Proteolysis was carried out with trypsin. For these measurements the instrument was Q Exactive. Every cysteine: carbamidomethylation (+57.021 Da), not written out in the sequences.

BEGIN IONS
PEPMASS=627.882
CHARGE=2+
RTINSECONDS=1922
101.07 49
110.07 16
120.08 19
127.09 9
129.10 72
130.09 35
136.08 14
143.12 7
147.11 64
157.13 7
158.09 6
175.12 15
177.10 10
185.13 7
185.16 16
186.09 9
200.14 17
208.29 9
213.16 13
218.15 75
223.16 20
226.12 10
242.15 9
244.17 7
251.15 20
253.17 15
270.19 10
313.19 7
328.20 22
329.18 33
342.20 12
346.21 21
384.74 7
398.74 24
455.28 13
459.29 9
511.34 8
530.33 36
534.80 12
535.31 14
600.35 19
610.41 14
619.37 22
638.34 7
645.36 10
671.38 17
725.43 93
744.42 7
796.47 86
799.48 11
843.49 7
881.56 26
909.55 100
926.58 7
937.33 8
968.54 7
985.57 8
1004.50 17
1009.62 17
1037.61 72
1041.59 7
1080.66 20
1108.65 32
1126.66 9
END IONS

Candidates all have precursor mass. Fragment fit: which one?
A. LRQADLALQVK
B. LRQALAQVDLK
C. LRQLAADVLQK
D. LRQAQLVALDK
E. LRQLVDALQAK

E

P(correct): 99%
Peaks accounted for:
Imm-Q: 101.07
y1-H2O: 129.10
y1-NH3: 130.09
y1: 147.11
internal AL-CO: 157.13
internal AL: 185.13
internal LV-CO: 185.16
y2-H2O: 200.14
internal LV: 213.16
y2: 218.15
internal QL: 242.15
b2-NH3: 253.17
b2: 270.19
internal ALQ: 313.19
y3-H2O: 328.20
y3-NH3: 329.18
y3: 346.21
b7++: 398.74
b8++: 455.28
y4: 459.29
b4: 511.34
y5: 530.33
precursor-NH3++: 619.37
y6: 645.36
b6: 725.43
y7: 744.42
b7: 796.47
a8: 881.56
b8: 909.55
y9-NH3: 968.54
y9: 985.57
a9: 1009.62
b9: 1037.61
a10: 1080.66
b10: 1108.65